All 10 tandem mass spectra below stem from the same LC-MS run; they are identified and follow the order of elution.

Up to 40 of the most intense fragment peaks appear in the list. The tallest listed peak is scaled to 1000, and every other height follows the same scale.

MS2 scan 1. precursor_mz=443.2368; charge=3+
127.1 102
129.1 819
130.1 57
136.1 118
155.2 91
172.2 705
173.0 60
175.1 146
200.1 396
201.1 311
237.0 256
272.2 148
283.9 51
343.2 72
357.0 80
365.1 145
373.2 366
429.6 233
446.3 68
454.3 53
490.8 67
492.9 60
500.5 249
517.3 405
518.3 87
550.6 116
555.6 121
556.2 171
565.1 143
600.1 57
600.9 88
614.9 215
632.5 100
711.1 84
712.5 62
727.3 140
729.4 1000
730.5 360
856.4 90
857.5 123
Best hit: QAAGPAVSTTTAPR (85%)
Modifications: none | Theoretical neutral mass: 1326.6892 Da
Ion assignments: 172.2 -> a2 | 200.1 -> b2 | 272.2 -> y2 | 175.1 -> y1 | 565.1 -> y12 2+ | 343.2 -> y3 | 600.1 -> y13 2+

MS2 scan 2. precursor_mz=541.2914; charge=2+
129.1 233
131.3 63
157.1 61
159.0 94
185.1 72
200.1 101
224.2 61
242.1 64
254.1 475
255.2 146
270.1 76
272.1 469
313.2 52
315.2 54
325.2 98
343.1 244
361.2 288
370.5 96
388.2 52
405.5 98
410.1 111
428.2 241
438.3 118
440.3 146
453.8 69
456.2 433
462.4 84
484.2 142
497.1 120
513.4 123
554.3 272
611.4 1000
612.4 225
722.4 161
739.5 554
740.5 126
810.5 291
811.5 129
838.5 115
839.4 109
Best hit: ASLAQGGGPAPR (99%)
Modifications: none | Theoretical neutral mass: 1080.5676 Da
Ion assignments: 611.4 -> y7 | 739.5 -> y8 | 254.1 -> b3-H2O or y2-H2O | 272.1 -> y2 or b3 | 810.5 -> y9 or b10 | 554.3 -> y6 | 343.1 -> b4 or y3 | 612.4 -> y7 iso1 | 722.4 -> b9-NH3 or y8-NH3 | 440.3 -> y4 | 740.5 -> y8 iso1 | 325.2 -> b4-H2O or y3-H2O | 370.5 -> y8 2+ | 159.0 -> b2 | 462.4 -> y10 2+ | 131.3 -> a2 | 157.1 -> y1-H2O | 315.2 -> a4

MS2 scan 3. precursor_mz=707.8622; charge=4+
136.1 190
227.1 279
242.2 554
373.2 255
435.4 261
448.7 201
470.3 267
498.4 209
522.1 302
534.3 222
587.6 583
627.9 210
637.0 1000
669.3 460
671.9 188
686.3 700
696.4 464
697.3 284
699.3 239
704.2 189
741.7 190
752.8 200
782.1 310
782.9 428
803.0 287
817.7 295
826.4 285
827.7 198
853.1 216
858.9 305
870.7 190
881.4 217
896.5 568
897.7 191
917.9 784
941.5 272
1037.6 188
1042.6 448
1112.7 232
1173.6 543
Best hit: RIAEPEAEVEAAPEPVAAEPEPAAEKK (90%)
Modifications: none | Theoretical neutral mass: 2827.4240 Da
Ion assignments: 917.9 -> y18 2+ | 896.5 -> b8 | 242.2 -> a2 | 696.4 -> b6 | 669.3 -> y13 2+ | 782.1 -> y15 2+ | 817.7 -> y16 2+ | 470.3 -> b4 | 435.4 -> y8 2+ | 853.1 -> y17 2+ | 498.4 -> b9 2+ | 448.7 -> b8 2+ | 897.7 -> b8 iso1 | 136.1 -> b2 2+

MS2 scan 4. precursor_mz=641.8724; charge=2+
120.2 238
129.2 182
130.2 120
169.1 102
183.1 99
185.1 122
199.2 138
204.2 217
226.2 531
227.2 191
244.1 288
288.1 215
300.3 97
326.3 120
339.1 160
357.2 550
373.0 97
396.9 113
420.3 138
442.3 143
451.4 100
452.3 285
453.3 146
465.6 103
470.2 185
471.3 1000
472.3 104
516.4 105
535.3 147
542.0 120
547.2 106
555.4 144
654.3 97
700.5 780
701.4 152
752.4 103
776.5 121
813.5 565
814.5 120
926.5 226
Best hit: GSVILLGGDPGIGK (90%)
Modifications: none | Theoretical neutral mass: 1281.7293 Da
Ion assignments: 471.3 -> y5 | 700.5 -> y8 | 813.5 -> y9 | 357.2 -> b4 | 226.2 -> b3-H2O | 244.1 -> b3 | 452.3 -> b5-H2O | 926.5 -> y10 | 204.2 -> y2 | 470.2 -> b5 | 129.2 -> y1-H2O | 701.4 -> y8 iso1 | 555.4 -> a6 | 442.3 -> a5 | 814.5 -> y9 iso1 | 472.3 -> y5 iso1 | 300.3 -> y3-NH3

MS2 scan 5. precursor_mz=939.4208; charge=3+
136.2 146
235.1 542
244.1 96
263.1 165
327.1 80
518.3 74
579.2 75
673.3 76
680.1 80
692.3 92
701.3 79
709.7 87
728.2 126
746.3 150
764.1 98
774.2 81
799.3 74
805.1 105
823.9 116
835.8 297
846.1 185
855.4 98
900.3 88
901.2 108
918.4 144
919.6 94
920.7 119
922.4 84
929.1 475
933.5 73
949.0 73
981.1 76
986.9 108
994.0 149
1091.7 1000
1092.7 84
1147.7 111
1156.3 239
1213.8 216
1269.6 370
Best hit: YVQDEPLDWGC(cam)AADRTQEDTTAFK (90%)
Modifications: carbamidomethylation on C11 | Theoretical neutral mass: 2815.2395 Da
Ion assignments: 1091.7 -> y19 2+ | 235.1 -> a2 | 929.1 -> y16 2+ | 835.8 -> y15 2+ | 1156.3 -> y20 2+ | 1213.8 -> y21 2+ | 263.1 -> b2 | 136.2 -> imm(Y) | 728.2 -> y19 3+ | 986.9 -> y17 2+ | 692.3 -> y12 2+ | 922.4 -> y8-NH3 | 933.5 -> p-H2O 3+

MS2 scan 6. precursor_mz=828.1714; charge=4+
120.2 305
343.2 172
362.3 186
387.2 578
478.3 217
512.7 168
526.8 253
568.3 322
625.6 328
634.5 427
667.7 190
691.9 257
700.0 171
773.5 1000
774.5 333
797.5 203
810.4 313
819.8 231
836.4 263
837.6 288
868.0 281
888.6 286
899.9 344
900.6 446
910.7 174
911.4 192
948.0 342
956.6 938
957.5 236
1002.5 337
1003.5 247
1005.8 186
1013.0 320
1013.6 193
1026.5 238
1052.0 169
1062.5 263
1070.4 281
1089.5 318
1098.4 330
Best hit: QLHVDGWFSTNILGNRDGLALNDPNSLQSK (90%)
Modifications: none | Theoretical neutral mass: 3308.6538 Da
Ion assignments: 773.5 -> y7 | 956.6 -> y18 2+ | 387.2 -> y7 2+ | 899.9 -> y17 2+ | 1002.5 -> y9 | 774.5 -> y7 iso1 | 1098.4 -> b20 2+ | 1013.0 -> y19 2+ | 120.2 -> imm(F) | 888.6 -> y8 | 1070.4 -> y20 2+ or b9 | 836.4 -> b7 | 1062.5 -> b19 2+ | 1003.5 -> y9 iso1 | 1026.5 -> b28 3+ | 478.3 -> b4 | 362.3 -> y3 | 700.0 -> b12 2+

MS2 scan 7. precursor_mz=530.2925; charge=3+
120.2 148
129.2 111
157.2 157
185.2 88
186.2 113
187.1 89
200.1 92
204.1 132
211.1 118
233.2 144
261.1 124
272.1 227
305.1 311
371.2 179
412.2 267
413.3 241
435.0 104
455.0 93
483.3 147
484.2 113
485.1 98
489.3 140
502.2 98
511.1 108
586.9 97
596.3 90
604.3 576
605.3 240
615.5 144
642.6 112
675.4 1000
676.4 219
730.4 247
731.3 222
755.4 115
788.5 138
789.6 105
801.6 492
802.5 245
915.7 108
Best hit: KIEMLDALADALTGK (99%)
Modifications: none | Theoretical neutral mass: 1587.8542 Da
Ion assignments: 675.4 -> y7 | 604.3 -> y6 | 801.6 -> b7 | 305.1 -> y3 | 730.4 -> b6 | 802.5 -> b7 iso1 | 605.3 -> y6 iso1 | 676.4 -> y7 iso1 | 371.2 -> b3 | 615.5 -> b5 | 489.3 -> y5 | 788.5 -> y8 | 204.1 -> y2 | 186.2 -> b3 2+ or y2-H2O | 129.2 -> y1-H2O | 502.2 -> b4

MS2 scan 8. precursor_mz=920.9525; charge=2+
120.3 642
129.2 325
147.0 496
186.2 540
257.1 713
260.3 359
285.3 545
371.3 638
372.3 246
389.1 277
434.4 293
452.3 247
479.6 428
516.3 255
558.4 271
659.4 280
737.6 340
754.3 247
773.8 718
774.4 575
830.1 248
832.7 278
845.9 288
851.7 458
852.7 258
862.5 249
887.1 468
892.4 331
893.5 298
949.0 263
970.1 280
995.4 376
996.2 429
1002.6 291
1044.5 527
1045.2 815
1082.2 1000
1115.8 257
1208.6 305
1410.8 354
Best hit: AGGVFSDDQIDSFIELK (90%)
Modifications: none | Theoretical neutral mass: 1839.8891 Da
Ion assignments: 120.3 -> imm(F) | 371.3 -> y3-H2O | 285.3 -> b4 | 186.2 -> b3 | 147.0 -> y1 | 851.7 -> y7 | 260.3 -> y2 | 129.2 -> b2 or y1-H2O | 852.7 -> y7 iso1

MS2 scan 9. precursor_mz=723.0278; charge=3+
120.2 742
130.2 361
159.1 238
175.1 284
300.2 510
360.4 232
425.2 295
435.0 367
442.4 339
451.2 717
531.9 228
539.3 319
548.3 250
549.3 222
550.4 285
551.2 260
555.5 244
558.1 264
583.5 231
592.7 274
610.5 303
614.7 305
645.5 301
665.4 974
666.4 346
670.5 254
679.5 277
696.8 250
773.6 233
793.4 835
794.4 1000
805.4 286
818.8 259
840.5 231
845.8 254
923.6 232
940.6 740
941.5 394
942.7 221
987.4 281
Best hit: LGELGISLSDNQFQDVFER (99%)
Modifications: none | Theoretical neutral mass: 2166.0593 Da
Ion assignments: 665.4 -> y5 | 793.4 -> y6 | 120.2 -> imm(F) | 940.6 -> y7 | 451.2 -> y3 | 300.2 -> b3 | 941.5 -> y7 iso1 | 666.4 -> y5 iso1 | 442.4 -> a5 | 614.7 -> b12 2+ | 550.4 -> y4 | 175.1 -> y1 | 670.5 -> b7 | 840.5 -> y14-H2O 2+ | 583.5 -> b6

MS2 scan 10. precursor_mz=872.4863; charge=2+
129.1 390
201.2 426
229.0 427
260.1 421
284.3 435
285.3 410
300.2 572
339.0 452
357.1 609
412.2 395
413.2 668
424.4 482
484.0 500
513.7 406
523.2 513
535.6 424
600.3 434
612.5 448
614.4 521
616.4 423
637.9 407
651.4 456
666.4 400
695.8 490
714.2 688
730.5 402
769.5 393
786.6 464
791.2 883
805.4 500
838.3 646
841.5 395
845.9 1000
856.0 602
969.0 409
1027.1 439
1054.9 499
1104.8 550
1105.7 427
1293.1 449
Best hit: LAVEQVFGNLIDNALK (90%)
Modifications: none | Theoretical neutral mass: 1742.9567 Da
Ion assignments: 413.2 -> b4 | 1104.8 -> y10 | 786.6 -> y7 | 284.3 -> b3 | 1105.7 -> y10 iso1 | 260.1 -> y2 | 666.4 -> y12 2+ | 769.5 -> b7-H2O

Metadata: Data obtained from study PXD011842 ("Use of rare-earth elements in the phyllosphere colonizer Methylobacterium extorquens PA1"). Taxon: Methylorubrum extorquens PA1. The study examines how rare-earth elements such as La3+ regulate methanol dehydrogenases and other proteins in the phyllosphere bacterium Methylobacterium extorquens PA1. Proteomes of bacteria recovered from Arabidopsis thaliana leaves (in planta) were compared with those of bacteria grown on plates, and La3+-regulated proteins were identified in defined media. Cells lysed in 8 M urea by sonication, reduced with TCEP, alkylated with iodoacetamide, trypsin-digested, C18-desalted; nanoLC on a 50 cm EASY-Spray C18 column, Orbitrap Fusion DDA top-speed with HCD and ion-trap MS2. The sample: strain: PA1; material: bacterial cells. The enzyme used for digestion was trypsin. The mass spectrometer used was Orbitrap Fusion, with HCD as the fragmentation method. The fragment scans are low resolution (about ±0.5 m/z).